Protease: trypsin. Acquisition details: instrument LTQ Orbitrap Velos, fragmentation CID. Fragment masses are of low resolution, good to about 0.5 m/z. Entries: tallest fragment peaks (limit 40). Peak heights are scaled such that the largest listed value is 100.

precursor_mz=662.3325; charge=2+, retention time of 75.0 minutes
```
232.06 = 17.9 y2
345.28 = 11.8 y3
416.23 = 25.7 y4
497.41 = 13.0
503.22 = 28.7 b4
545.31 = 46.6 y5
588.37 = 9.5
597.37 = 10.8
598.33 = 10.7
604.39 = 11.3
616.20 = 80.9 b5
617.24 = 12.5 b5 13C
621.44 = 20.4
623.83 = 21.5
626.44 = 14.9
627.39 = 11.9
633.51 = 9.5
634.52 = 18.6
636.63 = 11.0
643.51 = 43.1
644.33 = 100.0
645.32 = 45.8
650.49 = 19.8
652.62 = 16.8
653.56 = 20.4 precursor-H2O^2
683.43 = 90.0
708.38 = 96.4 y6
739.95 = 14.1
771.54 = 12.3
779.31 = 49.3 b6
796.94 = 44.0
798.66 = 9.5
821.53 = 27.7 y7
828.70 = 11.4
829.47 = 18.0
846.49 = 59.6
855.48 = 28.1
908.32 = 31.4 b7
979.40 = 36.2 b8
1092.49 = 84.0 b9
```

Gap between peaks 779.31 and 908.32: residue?
The gap comes to 129.01. The residue that fits is glutamate (E), residue mass 129.04.

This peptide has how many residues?
It contains 11 residues.

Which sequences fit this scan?
(-17.03)-QVEYLYEALGR
Assignment confidence: confident, 99%